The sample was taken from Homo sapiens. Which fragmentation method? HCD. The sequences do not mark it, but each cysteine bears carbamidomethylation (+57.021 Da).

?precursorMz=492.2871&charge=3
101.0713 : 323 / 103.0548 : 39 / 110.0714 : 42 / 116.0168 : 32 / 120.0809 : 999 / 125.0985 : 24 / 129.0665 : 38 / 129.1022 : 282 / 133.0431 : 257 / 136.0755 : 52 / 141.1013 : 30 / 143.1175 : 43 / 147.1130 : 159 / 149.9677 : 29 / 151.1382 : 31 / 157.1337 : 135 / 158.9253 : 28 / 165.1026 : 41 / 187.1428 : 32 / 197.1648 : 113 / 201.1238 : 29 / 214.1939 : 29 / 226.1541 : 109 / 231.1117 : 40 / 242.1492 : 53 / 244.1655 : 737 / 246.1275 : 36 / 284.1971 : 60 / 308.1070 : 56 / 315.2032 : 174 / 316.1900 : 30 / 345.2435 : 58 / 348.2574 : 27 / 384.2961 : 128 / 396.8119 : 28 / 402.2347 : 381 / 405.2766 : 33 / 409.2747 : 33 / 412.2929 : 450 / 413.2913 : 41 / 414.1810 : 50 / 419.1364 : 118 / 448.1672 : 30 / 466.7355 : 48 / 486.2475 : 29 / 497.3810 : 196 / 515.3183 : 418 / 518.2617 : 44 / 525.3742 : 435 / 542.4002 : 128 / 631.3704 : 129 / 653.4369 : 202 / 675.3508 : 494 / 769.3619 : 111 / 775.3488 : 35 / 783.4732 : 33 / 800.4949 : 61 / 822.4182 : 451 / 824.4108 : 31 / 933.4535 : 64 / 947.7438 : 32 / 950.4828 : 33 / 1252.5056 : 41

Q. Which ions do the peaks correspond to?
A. y1 = 147.11 | y2 = 244.17 | y3 = 315.20 | y4 = 402.23 | y5 = 515.32 | y6 = 675.35 | y7 = 822.42 | y8 = 950.48 | b4 = 412.29 | b5 = 525.37 | b6 = 653.44 | y1-H2O = 129.10 | y2-H2O = 226.15 | y8-NH3 = 933.45 | y8-H2O 2+ = 466.74 | b3-H2O 2+ = 141.10 | b7-NH3 = 783.47 | a2 = 214.19 | a4 = 384.30 | a5 = 497.38 | int. LS = 201.12 | int. IQ = 242.15 | int. IGL = 284.20 | int. FC = 308.11 | Q immonium = 101.07 | F immonium = 120.08 | C(cam) immonium = 133.04

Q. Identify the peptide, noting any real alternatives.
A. KIGLIQFCLSAPK (confident, 99%)

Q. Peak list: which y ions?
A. y1, y2, y3, y4, y5, y6, y7 and y8.

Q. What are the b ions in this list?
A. b4, b5 and b6.